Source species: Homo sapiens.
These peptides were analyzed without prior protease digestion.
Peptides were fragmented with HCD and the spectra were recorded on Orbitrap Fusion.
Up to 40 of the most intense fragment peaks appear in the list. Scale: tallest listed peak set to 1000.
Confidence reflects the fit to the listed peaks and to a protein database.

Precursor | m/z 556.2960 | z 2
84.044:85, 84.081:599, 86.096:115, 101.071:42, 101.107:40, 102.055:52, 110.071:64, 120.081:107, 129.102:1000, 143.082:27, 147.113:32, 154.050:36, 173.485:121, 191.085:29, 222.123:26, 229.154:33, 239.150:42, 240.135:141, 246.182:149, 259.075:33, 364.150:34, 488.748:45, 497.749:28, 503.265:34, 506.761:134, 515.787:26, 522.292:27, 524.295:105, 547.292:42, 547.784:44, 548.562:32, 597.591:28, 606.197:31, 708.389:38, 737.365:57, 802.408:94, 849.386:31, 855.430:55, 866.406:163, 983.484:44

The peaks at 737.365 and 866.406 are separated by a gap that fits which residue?
The gap is 129.041, which matches glutamate (E), residue mass 129.043.

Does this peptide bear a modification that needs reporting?
Yes. To report: oxidation on M3.

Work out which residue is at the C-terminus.
Valine, symbol V.

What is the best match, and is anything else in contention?
KQM[Oxidation]VSFEKV [99%]

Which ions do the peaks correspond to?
{"y(2)": 246.18, "y(4)": 522.29, "y(6)": 708.39, "y(7)": 855.43, "y(8)": 983.48, "b(4)": 503.27, "b(6)": 737.37, "b(7)": 866.41, "b(8)^2": 497.75, "y(2)-NH3": 229.15, "b(2)-H2O": 239.15, "b(2)-NH3": 240.14, "b(7)-CH4SO": 802.41, "b(7)-NH3": 849.39, "b(8)-H2O^2": 488.75, "a(1)": 101.11, "precursor-CH4SO^2": 524.30, "precursor-H2O^2": 547.29, "precursor-NH3^2": 547.78, "int SFE": 364.15, "imm. E-H2O": 84.04, "imm. K-NH3": 84.08, "imm. Q": 101.07, "imm. E": 102.06, "imm. F": 120.08}

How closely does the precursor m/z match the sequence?
Referenced to the computed m/z of 556.2944, the error is +2.8 ppm.